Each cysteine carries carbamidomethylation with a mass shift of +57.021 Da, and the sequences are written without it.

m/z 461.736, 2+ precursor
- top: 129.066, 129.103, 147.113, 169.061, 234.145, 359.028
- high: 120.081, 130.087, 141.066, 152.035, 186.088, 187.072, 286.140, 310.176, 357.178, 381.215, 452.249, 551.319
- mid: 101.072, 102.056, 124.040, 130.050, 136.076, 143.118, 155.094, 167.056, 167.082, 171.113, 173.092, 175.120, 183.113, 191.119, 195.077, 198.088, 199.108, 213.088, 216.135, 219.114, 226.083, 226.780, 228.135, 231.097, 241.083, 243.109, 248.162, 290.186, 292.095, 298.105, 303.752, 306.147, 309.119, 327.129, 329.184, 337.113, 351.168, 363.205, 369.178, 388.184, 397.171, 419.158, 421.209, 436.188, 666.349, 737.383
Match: GQGEVAFSK
Probability correct: 0.99
Mods: none
Calculated mass: 921.4556 Da
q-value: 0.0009
Precursor neutral mass: 921.457 Da
Stretches of unproven order: G1-Q2
Ion assignments: 147.113 y1, 234.145 y2, 381.215 y3, 452.249 y4, 551.319 y5, 737.383 y7, 186.088 b2, 243.109 b3, 129.103 y1-H2O, 130.087 y1-NH3, 216.135 y2-H2O, 363.205 y3-H2O, 169.061 b2-NH3, 226.083 b3-NH3, 286.140 int. GEV, 306.147 int. AFS, 357.178 int. GEVA, 101.072 imm(Q), 102.056 imm(E), 120.081 imm(F)

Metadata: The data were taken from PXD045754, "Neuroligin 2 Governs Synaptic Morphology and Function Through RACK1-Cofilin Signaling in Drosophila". Species: Drosophila melanogaster. The proteins had been digested by trypsin. Run on Q Exactive, fragmented with HCD.